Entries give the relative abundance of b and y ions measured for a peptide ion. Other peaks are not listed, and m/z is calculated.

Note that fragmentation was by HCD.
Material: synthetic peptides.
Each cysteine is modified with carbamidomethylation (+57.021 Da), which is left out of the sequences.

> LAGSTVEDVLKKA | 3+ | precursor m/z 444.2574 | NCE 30
573.822:1000 y11++,
802.467:1000 y7+,
609.340:980 y12++,
218.150:780 y2+,
185.128:770 b2+,
545.311:550 y10++,
451.271:390 y8++,
501.795:390 y9++,
673.424:390 y6+,
346.245:380 y3+,
901.535:340 y8+,
459.329:260 y4+,
242.150:160 b3+,
558.397:150 y5+

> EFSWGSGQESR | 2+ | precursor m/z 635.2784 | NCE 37
720.327:1000 y7+,
993.438:360 y9+,
906.406:260 y8+,
663.306:230 y6+,
262.151:200 y2+,
576.274:160 y5+,
175.119:90 y1+,
277.118:90 b2+,
391.194:50 y3+,
519.252:30 y4+,
364.150:20 b3+

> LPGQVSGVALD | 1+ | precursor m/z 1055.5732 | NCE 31
396.224:1000 b4+,
495.293:793 b5+,
809.452:759 b9+,
738.414:638 b8+,
639.346:379 b7+,
942.489:293 y10+,
211.144:190 b2+,
922.536:190 b10+,
582.325:172 b6+,
268.166:69 b3+,
318.166:69 y3+,
660.356:69 y7+

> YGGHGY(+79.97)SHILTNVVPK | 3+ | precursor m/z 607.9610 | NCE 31
244.166:1000 y2+,
690.790:640 b12++,
740.324:640 b13++,
470.161:300 b8++,
526.703:190 b9++,
583.245:170 b10++,
770.477:150 y7+,
147.113:130 y1+,
633.769:100 b11++,
939.315:100 b8+,
789.859:90 b14++,
657.393:80 y6+,
704.355:70 y12++,
415.172:60 b4+,
1052.399:60 b9+,
343.234:50 y3+,
1165.483:50 b10+,
883.561:40 y8+,
829.906:30 y15++,
221.092:20 b2+,
278.114:20 b3+,
715.224:20 b6+,
772.885:20 y13++,
472.194:10 b5+,
801.395:10 y14++,
802.256:10 b7+

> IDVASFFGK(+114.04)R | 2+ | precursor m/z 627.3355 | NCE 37
855.447:1000 y6+,
926.484:910 y7+,
229.118:560 b2+,
621.347:490 y4+,
768.415:400 y5+,
1140.580:310 y9+,
474.278:280 y3+,
1025.553:280 y8+,
328.187:180 b3+,
175.119:150 y1+,
417.257:40 y2+,
384.711:20 y5++,
399.224:10 b4+,
428.227:10 y6++

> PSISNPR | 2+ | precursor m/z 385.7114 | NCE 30
673.363:1000 y6+,
586.331:380 y5+,
473.247:270 y4+,
175.119:150 y1+,
185.092:150 b2+,
386.215:100 y3+,
272.172:90 y2+,
385.208:30 b4+,
298.176:10 b3+

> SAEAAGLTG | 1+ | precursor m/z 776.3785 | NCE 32
487.215:1000 b6+,
288.119:930 b3+,
359.156:920 b4+,
159.076:500 b2+,
430.193:460 b5+,
600.299:380 b7+,
177.087:360 y2+,
701.346:150 b8+

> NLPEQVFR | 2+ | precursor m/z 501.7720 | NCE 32
775.410:1000 y6+,
388.208:400 y6++,
549.314:190 y4+,
678.357:160 y5+,
228.134:70 b2+,
421.256:40 y3+,
175.119:30 y1+,
322.187:30 y2+,
454.230:30 b4+

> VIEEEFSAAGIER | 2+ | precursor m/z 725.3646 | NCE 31
1237.570:1000 y11+,
703.373:880 y7+,
850.442:870 y8+,
213.160:780 b2+,
979.484:590 y9+,
1108.527:590 y10+,
545.304:420 y5+,
616.341:390 y6+,
474.267:350 y4+,
342.202:230 b3+,
175.119:190 y1+,
304.162:110 y2+,
471.245:100 b4+,
600.288:50 b5+,
417.246:40 y3+,
1350.654:40 y12+,
425.725:10 y8++

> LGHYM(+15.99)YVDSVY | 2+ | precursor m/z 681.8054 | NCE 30
182.081:1000 y1+,
1082.461:570 b9+,
781.334:480 b6+,
880.402:380 b7+,
995.429:320 b8+,
618.270:220 b5+,
281.150:210 y2+,
498.218:210 b8++,
541.734:200 b9++,
440.705:190 b7++,
308.172:160 b3+,
391.171:120 b6++,
471.235:120 b4+,
1181.530:110 b10+

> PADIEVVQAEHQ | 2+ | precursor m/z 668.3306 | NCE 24
284.124:1000 b3+,
711.342:889 y6+,
939.453:778 y8+,
397.208:667 b4+,
526.251:667 b5+,
625.319:667 b6+,
612.274:556 y5+,
810.410:556 y7+,
169.097:444 b2+,
1167.564:444 y10+,
484.215:333 y4+,
595.296:333 b11++,
724.388:333 b7+,
1052.526:333 b10+,
413.178:222 y3+,
1238.601:222 y11+,
852.446:111 b8+

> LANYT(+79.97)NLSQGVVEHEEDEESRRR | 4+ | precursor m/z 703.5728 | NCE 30
785.864:1000 y12++,
863.909:990 y14++,
647.972:920 y16+++,
971.454:830 y16++,
185.128:720 b2+,
671.808:690 y10++,
736.330:680 y11++,
299.171:630 b3+,
838.373:490 y20+++,
685.667:450 y17+++,
576.275:380 y14+++,
175.119:350 y1+,
416.723:340 y6++,
723.681:330 y18+++,
835.398:270 y13++,
287.680:260 y4++,
448.208:260 y10+++,
603.279:260 y9++,
524.245:240 y12+++,
927.938:240 y15++,
876.388:200 y21+++,
1027.996:200 y17++,
474.236:160 y7++,
462.235:150 b4+,
618.961:130 y15+++,
557.268:120 y13+++,
870.376:120 b7+,
538.758:110 y8++,
784.019:110 y19+++,
900.067:110 y22+++,
1076.508:110 y8+,
1085.018:110 y18++,
244.164:100 y3++,
352.202:100 y5++,
491.222:80 y11+++,
757.292:70 b6+